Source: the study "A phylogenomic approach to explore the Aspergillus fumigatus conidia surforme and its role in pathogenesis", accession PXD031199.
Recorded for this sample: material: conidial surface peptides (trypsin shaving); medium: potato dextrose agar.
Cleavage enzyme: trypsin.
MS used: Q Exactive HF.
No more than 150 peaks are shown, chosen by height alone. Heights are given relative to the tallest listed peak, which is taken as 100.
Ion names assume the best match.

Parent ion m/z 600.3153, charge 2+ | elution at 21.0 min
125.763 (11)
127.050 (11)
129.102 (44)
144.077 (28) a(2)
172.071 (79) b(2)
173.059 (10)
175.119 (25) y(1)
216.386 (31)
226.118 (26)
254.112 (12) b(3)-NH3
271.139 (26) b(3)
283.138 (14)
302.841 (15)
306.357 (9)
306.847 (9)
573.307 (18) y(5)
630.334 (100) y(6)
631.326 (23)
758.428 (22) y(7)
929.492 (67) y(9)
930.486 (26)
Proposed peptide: NGVGNKGNANVR, 99%
Modifications: none
Formula: C47H82N20O17
Mass error: -0.5 ppm
Intensity explained: 62%